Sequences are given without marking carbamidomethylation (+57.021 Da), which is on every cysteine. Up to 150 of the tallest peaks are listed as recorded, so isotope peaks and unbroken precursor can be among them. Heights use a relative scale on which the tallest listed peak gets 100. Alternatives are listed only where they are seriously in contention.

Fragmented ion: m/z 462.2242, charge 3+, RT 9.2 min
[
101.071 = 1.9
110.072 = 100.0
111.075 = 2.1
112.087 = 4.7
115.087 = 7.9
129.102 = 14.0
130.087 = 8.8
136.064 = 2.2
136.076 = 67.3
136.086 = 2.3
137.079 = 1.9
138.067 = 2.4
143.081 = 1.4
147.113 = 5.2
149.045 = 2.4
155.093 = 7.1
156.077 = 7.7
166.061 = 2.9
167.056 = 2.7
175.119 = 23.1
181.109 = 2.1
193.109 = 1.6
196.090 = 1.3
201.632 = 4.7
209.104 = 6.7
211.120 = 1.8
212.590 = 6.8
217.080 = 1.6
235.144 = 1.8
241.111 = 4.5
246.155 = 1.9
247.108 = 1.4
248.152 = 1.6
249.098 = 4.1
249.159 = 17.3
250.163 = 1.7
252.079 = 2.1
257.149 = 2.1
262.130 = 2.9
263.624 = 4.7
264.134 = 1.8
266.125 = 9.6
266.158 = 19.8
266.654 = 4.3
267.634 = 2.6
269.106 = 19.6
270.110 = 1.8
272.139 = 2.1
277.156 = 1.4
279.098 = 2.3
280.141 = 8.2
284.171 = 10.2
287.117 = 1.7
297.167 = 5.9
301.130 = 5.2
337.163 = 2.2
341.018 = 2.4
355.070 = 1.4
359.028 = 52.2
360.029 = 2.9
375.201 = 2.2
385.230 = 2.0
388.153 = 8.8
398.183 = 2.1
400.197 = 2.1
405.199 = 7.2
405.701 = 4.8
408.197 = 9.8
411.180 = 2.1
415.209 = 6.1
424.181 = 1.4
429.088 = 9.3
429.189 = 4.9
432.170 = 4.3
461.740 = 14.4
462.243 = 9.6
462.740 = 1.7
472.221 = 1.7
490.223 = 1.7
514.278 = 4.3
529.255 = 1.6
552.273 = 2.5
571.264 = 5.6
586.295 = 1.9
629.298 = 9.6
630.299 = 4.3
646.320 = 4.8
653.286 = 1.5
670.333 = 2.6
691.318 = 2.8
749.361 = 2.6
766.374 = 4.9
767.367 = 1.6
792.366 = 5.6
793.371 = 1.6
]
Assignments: y1 +K = 147.113, y2 +H = 284.171, y3 +M = 415.209, y4 +H = 552.273, b2 +AA = 143.081, b3 +H = 280.141, b4 +Q = 408.197, b5 +Y = 571.264, b6 +V = 670.333, y1-18 = 129.102, y1-17 = 130.087, y3-17 = 398.183, b3-18 = 262.130, b4-17^2 = 196.090, a2 = 115.087, int(AHQ) = 337.163, int(VYH) = 400.197, int(HQY) = 429.189, int(YHM) = 432.170, Imm-Q = 101.071, Imm-H = 110.072, Imm-Y = 136.076, Imm-H iso1 = 111.075, Imm-Y iso1 = 137.079
Ranking:
* AAHQYVYHMHK 0.99
Precursor mass error: +0.1 ppm
Intensity explained: 42%
Cleavages seen: 9 of 10
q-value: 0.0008
Neutral mass: 1383.651 Da

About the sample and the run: Sample: Hyphomicrobium sp. MC8b. The sample: strain: MC8b; material: cells; medium: mineral minimal medium; time: exponential phase; genome: PRJEB40967. Digestion enzyme: trypsin. Data acquired on Q Exactive HF.